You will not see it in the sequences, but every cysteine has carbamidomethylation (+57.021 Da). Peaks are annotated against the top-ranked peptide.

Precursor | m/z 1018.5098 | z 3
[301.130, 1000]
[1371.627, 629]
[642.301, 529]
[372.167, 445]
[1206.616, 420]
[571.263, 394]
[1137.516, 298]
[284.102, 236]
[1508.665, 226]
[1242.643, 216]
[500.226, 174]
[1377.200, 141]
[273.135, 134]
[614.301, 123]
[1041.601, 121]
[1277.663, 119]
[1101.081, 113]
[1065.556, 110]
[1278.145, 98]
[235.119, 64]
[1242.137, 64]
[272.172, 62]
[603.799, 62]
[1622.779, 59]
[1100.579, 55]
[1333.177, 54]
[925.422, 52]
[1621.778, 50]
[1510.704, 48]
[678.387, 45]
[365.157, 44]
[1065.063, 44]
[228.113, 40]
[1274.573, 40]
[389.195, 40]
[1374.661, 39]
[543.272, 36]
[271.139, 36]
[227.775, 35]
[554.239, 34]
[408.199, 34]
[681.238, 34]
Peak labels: 301.130 b2; 1371.627 y12; 642.301 b6; 372.167 b3; 1206.616 y22++; 571.263 b5; 1137.516 y10; 500.226 b4; 1377.200 y26++; 273.135 a2; 614.301 a6; 1277.663 y24++; 1101.081 y20++ isotope; 235.119 int(HP); 1242.137 y23++; 603.799 b12++; 1622.779 y14 isotope; 1100.579 y20++; 1333.177 y25-NH3++; 925.422 b9; 1621.778 y14; 1065.063 y19++; 1274.573 y11; 1374.661 b26-NH3++; 543.272 a5; 271.139 int(AQA); 554.239 b5-NH3; 408.199 int(HAQA)
Possible sequences:
  YHAQAAPDAPIAIILHPHPQYGGTMNNR, probability 0.90
Formula: C136H205N41O38S; Mass error: -0.5 ppm; Explained intensity: 79%; Protein match: Serine aminopeptidase S33 domain-containing protein (Pden_2959, A1B699); Protein's organism: Paracoccus denitrificans; Stretches of unproven order: Y1-H2, P7-D8, P10-A12, L15-H16, P19-R28

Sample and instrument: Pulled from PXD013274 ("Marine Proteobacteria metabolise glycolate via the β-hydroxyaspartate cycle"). The sample was obtained from Paracoccus denitrificans PD1222. The sample: strain: PD1222; material: cells; time: mid-exponential phase; extract: SDS lysate, tryptic peptides (SP3). For digestion, trypsin was used. MS/MS acquired on Q Exactive.